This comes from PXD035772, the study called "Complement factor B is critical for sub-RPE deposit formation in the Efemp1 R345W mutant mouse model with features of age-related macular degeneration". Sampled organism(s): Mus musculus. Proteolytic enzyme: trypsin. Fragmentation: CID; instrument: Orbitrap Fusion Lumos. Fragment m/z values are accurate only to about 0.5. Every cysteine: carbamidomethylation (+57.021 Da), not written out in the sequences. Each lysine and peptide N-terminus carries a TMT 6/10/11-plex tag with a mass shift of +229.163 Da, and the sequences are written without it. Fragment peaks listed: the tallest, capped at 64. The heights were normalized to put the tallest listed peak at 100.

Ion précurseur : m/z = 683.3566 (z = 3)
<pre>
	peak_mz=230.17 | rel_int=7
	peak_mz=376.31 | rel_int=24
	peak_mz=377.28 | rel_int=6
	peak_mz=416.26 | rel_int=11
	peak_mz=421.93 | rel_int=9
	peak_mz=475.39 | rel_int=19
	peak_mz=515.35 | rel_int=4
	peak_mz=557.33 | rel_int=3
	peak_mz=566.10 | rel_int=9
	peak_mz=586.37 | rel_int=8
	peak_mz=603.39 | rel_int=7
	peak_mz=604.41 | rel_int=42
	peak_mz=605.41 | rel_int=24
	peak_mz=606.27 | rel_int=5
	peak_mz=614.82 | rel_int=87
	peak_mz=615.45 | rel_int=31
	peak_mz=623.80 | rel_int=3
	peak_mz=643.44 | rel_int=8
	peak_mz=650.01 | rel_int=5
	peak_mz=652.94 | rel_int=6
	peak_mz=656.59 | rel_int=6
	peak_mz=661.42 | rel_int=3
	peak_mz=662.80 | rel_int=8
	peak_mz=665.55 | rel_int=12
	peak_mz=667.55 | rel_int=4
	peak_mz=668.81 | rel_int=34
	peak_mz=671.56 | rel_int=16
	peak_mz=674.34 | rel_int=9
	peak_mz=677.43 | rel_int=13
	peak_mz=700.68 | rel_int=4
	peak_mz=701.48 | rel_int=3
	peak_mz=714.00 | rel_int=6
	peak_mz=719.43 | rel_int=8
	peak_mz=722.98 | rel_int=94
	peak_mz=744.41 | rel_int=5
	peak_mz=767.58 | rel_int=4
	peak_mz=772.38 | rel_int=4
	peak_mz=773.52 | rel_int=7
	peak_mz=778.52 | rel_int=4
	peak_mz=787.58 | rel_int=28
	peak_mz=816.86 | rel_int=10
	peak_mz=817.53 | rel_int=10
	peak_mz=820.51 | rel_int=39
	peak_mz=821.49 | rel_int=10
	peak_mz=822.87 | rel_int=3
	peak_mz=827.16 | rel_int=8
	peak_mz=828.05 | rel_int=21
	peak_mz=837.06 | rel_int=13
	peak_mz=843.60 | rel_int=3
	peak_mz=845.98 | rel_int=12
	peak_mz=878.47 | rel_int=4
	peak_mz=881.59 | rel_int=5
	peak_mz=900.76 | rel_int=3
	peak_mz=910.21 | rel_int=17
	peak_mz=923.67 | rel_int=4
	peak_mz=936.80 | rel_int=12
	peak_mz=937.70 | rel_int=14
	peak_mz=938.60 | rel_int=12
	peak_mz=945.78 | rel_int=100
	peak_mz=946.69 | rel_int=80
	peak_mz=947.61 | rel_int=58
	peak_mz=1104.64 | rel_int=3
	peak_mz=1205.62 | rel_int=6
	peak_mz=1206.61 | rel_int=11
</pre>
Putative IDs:
* GEVQTVTFDTDEVK with a sodium ion in place of a proton (+21.982 Da) (unlocalised) - 90%
From protein: Collagen alpha-1(XII) chain (Col12a1, Q60847)
Fragment assignments:
  376.31 y1
  377.28 y1+i
  416.26 b2
  475.39 y2
  515.35 b3
  586.37 y3-H2O
  603.39 y8²⁺
  604.41 y3
  614.82 b9²⁺
  643.44 b4
  652.94 y9²⁺
  665.55 b10²⁺
  677.43 p-H2O³⁺
  714.00 b11-H2O²⁺
  719.43 y4
  722.98 b11²⁺
  744.41 b5
  767.58 y11²⁺
  778.52 b12-H2O²⁺
  787.58 b12²⁺
  816.86 y12²⁺
  820.51 y5
  821.49 y5+i
  828.05 b13-H2O²⁺
  837.06 b13²⁺
  843.60 b6
  881.59 y13²⁺
  1104.64 y7
  1205.62 y8